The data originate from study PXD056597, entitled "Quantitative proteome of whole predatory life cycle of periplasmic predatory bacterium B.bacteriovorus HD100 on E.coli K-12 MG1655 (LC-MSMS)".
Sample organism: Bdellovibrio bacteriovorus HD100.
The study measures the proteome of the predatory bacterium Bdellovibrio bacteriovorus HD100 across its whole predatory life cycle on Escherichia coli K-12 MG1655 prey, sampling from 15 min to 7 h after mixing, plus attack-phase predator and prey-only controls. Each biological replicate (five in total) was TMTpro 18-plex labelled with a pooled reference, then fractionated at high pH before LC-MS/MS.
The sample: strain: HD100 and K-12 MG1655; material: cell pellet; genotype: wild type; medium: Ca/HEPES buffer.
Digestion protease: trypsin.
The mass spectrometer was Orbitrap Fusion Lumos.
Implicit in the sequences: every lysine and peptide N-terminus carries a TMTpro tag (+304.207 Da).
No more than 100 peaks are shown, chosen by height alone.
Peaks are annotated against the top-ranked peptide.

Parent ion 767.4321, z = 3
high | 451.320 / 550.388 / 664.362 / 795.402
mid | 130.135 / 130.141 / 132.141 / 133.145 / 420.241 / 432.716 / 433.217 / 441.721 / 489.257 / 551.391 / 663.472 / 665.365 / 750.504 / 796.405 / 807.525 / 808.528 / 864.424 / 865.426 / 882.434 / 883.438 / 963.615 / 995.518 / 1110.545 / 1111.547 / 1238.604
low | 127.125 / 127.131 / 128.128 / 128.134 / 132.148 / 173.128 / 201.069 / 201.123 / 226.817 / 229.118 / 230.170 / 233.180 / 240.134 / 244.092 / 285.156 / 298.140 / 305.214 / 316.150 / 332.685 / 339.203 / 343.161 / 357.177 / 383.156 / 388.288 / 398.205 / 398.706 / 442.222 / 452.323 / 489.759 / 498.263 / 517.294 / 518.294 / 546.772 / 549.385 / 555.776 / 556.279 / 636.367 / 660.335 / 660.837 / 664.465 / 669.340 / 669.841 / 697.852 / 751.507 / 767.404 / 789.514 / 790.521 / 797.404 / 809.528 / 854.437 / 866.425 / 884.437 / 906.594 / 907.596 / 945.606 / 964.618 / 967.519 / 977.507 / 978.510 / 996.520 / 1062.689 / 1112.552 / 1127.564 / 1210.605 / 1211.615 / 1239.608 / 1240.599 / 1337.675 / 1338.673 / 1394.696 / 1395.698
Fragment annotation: {"127.125": "reporter ion", "127.131": "reporter ion", "128.128": "reporter ion", "128.134": "reporter ion", "130.135": "reporter ion", "130.141": "reporter ion", "132.141": "reporter ion", "132.148": "reporter ion", "133.145": "reporter ion", "173.128": "SI-CO internal", "201.123": "SI internal", "229.118": "ID internal", "244.092": "DQ internal", "285.156": "QVG internal", "298.140": "SID-H2O internal", "305.214": "tag ion", "316.150": "SID internal", "343.161": "DQV internal", "357.177": "IDQ internal", "420.241": "b1+", "451.320": "y1+", "452.323": "y1+ isotope", "517.294": "b2+", "518.294": "b2+ isotope", "550.388": "y2+", "551.391": "y2+ isotope", "636.367": "a3+", "663.472": "y3+", "664.362": "b3+", "665.365": "b3+ isotope", "750.504": "y4+", "751.507": "y4+ isotope", "767.404": "a4+", "789.514": "y5-H2O+", "790.521": "y5-H2O+ isotope", "795.402": "b4+", "796.405": "b4+ isotope", "797.404": "b4+ 2nd isotope", "807.525": "y5+", "808.528": "y5+ isotope", "809.528": "y5+ 2nd isotope", "854.437": "a5+", "864.424": "b5-H2O+", "865.426": "b5-H2O+ isotope", "866.425": "b5-H2O+ 2nd isotope", "882.434": "b5+", "883.438": "b5+ isotope", "884.437": "b5+ 2nd isotope", "906.594": "y6+", "907.596": "y6+ isotope", "945.606": "y7-H2O+", "963.615": "y7+", "964.618": "y7+ isotope", "967.519": "a6+", "977.507": "b6-H2O+", "978.510": "b6-H2O+ isotope", "995.518": "b6+", "996.520": "b6+ isotope", "1062.689": "y8+", "1110.545": "b7+", "1111.547": "b7+ isotope", "1112.552": "b7+ 2nd isotope", "1210.605": "a8+", "1211.615": "a8+ isotope", "1238.604": "b8+", "1239.608": "b8+ isotope", "1337.675": "b9+", "1338.673": "b9+ isotope", "1394.696": "b10+", "1395.698": "b10+ isotope"}
Possible identities:
  DPFMSIDQVGVGSLVK, 99%
Modifications: only the fixed ones
Explained intensity: 81%
Bonds covered: 15 of 15
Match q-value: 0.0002
From protein: Pyruvate, phosphate dikinase (ppdK, Q6MNT6)
Species: Bdellovibrio bacteriovorus
Neutral mass: 2299.274 Da
Order not fixed by the main ion series: none